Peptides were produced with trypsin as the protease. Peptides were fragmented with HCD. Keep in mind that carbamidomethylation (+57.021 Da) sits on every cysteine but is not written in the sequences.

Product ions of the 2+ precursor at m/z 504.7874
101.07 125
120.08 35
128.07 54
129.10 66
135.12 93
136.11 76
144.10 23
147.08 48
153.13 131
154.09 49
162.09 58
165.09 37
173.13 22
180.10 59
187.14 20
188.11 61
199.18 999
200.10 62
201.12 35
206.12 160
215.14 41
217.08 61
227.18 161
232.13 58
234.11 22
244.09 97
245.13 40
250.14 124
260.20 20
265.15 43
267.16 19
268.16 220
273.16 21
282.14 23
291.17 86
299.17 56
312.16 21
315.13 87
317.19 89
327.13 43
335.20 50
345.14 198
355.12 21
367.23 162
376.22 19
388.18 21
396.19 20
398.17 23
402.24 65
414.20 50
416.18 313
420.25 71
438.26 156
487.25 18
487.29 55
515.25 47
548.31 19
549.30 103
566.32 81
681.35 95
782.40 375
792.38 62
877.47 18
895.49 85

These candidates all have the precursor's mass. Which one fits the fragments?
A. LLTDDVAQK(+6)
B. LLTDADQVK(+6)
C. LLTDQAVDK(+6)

Option C, LLTDQAVDK(+6). Per candidate, the matched b and y ions number 6 for A, 6 for B and 9 for C.

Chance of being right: 99%
What each peak is: 153.13 = y1 +K(+6), 268.16 = y2 +D, 367.23 = y3 +V, 438.26 = y4 +A, 566.32 = y5 +Q, 681.35 = y6 +D, 782.40 = y7 +T, 895.49 = y8 +L, 227.18 = b2 +LL, 135.12 = y1-H2O, 136.11 = y1-NH3, 548.31 = y5-H2O, 549.30 = y5-NH3, 877.47 = y8-H2O, 199.18 = a2, 187.14 = internal-LT-CO, 200.10 = internal-QA, 215.14 = internal-LT, 217.08 = internal-TD, 244.09 = internal-DQ, 299.17 = internal-QAV, 315.13 = internal-DQA, 327.13 = internal-TDQ-H2O, 345.14 = internal-TDQ, 414.20 = internal-DQAV, 416.18 = internal-TDQA, 101.07 = Imm-Q